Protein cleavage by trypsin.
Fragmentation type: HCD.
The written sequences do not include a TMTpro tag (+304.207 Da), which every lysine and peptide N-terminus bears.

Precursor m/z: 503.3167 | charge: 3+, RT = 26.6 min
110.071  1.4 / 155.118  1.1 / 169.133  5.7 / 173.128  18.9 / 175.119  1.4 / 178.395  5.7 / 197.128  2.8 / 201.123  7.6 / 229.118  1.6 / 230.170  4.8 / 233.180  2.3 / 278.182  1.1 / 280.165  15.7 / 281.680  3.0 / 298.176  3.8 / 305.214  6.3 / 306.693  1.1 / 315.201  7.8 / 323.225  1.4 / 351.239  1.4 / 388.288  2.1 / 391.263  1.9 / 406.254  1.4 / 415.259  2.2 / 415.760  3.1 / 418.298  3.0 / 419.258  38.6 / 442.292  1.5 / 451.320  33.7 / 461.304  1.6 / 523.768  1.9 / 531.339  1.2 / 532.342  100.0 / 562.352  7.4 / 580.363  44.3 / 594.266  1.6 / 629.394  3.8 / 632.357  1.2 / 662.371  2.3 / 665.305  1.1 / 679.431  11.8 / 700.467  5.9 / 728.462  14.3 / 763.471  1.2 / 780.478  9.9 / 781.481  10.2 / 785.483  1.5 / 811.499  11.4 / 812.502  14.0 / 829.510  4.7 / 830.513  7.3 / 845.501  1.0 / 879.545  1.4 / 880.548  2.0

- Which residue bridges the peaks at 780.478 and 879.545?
  Observed 99.067, residue mass 99.068, matched to valine (V).

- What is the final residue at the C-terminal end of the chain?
  Lysine [K].

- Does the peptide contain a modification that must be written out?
  Negative.

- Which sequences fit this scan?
  NLPVTVEK
Estimated confidence: 99%

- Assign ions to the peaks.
  169.133 int PV-CO, 173.128 int VT-CO, 197.128 int PV, 201.123 int VT, 229.118 int VE, 280.165 int PVT-H2O, 281.680 y2-H2O++, 298.176 int PVT, 305.214 whole tag, 391.263 a1, 419.258 b1, 451.320 y1, 532.342 b2, 562.352 y2-H2O, 580.363 y2, 629.394 b3, 679.431 y3, 700.467 a4, 728.462 b4, 780.478 y4, 811.499 b5-H2O, 829.510 b5, 879.545 y5

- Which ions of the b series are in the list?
  b1, b2, b3, b4 and b5.

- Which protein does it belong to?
  Regulator of ribosome biosynthesis (RRS1, Q08746), residues 8 to 15.

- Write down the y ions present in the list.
  y1, y2, y3, y4 and y5.

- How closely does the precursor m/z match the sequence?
  Calculated m/z 503.3162 implies an error of +1.1 ppm.